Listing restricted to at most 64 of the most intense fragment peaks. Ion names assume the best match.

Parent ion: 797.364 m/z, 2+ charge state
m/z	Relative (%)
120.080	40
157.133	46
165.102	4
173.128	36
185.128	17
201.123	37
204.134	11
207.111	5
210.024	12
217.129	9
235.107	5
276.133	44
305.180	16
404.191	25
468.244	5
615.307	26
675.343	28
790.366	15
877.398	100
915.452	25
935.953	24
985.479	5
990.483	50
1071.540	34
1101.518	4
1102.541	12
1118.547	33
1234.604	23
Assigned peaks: [(120.080, "imm F"), (204.134, "y2"), (305.180, "y3"), (468.244, "y4"), (615.307, "y5"), (915.452, "y8"), (1071.540, "y10"), (1234.604, "y11")]
Putative IDs: {"AAGC(cam)YGVNSVFYTGK": "probable, 90%"}
Share of listed intensity explained: 26%; Cleavages seen: 7 of 14; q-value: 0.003

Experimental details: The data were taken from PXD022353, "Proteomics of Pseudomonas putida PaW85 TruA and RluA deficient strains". Sample from Pseudomonas putida KT2440. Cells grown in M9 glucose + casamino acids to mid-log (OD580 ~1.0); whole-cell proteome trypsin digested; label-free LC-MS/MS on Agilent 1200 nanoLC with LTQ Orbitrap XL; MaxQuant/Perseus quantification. The proteins underwent trypsin digestion. Instrument | LTQ Orbitrap XL.